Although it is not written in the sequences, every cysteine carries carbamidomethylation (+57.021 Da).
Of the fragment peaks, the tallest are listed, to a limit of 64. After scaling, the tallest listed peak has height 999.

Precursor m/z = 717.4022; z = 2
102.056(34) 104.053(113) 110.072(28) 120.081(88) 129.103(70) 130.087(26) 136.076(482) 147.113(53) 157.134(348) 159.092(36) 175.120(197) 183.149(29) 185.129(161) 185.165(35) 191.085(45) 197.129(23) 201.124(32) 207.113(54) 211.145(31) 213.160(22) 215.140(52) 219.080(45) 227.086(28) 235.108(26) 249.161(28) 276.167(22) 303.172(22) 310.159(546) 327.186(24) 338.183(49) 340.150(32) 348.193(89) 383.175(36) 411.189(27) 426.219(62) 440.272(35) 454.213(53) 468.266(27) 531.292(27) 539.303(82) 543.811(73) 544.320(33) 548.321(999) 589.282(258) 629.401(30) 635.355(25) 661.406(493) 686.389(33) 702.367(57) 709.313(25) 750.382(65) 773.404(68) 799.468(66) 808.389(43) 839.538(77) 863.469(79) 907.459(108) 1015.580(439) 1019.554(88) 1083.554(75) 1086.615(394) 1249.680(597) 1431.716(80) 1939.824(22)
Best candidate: AIYAK[Biotin]LPLYR, 0.90
Modifications: biotinylation on K5; Chemical formula: C69H108N16O15S; Share of listed intensity explained: 68%; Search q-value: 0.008; Protein match: Amastin-like protein (Tb11.01.0100, Q384H3); Protein positions: 178-187; Precursor neutral mass: 1432.790 Da; Stretches of unproven order: A1-I2, P7-L8
Labelled peaks: Imm-Y (136.076), a2 (157.134), y1 (175.120), int. LP-CO (183.149), b2 (185.129), int. YA-CO (207.113), int. LP (211.145), int. YA (235.108), y2 (338.183), b3 (348.193), int. AK[Biotin] (426.219), int. K[Biotin]L-CO (440.272), int. K[Biotin]L (468.266), y4-NH3 (531.292), int. AK[Biotin]L (539.303), y7++ (543.811), y4 (548.321), int. YAK[Biotin] (589.282), y5 (661.406), int. IYAK[Biotin] (702.367), b5 (773.404), y6 (1015.580), y7 (1086.615), y8 (1249.680)

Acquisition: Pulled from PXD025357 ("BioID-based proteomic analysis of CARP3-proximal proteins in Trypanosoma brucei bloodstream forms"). organism=Trypanosoma brucei. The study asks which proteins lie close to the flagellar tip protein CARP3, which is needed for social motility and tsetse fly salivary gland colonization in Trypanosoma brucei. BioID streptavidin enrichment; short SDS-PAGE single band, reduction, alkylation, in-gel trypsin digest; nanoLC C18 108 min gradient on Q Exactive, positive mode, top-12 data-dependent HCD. Conditions of this sample: material: cells; time: bloodstream form. Protease: trypsin. Instrument: Q Exactive. Charge deconvolution was applied to those fragments whose charge was readable.